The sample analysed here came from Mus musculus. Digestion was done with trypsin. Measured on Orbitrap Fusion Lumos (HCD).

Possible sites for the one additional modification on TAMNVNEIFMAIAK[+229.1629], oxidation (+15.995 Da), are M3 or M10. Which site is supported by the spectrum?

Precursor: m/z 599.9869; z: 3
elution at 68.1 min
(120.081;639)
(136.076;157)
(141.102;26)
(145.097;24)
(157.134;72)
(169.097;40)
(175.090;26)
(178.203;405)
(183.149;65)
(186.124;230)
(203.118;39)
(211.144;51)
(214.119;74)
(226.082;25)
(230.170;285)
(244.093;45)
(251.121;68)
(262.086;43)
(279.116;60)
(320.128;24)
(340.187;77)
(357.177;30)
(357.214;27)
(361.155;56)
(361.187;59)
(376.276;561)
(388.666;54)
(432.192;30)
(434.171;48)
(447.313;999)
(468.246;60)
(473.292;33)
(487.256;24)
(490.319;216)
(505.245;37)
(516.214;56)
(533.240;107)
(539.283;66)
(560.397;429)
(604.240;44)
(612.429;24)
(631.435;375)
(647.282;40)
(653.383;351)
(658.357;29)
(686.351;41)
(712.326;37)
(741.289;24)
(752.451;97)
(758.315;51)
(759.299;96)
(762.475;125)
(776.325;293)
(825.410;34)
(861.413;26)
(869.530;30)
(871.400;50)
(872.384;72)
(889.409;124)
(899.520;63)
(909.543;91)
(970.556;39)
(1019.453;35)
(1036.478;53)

The modification resides on M3; written in full, TAM[+15.9949]NVNEIFMAIAK[+229.1629]. On the basis of y5 at 762.475, b7 at 776.325 and b8 at 889.409, the site that fits is M3, not M10.

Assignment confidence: high
Fragment ions: 120.081 immonium F | 145.097 a2 | 186.124 int NV-CO | 214.119 int NV | 226.082 int NE-H2O | 230.170 intact tag | 244.093 int NE | 251.121 int FM-CO | 262.086 int M[+15.9949]N | 279.116 int FM | 320.128 b3 | 357.177 int NEI | 361.155 int M[+15.9949]NV | 376.276 y1 | 432.192 int AM[+15.9949]NV | 434.171 b4 | 447.313 y2 | 505.245 a5 | 516.214 b5-NH3 | 533.240 b5 | 560.397 y3 | 631.435 y4 | 647.282 b6 | 712.326 b7-CH4SO | 758.315 b7-H2O | 759.299 b7-NH3 | 762.475 y5 | 776.325 b7 | 825.410 b8-CH4SO | 861.413 a8 | 871.400 b8-H2O | 872.384 b8-NH3 | 889.409 b8 | 909.543 y6 | 1019.453 b9-NH3 | 1036.478 b9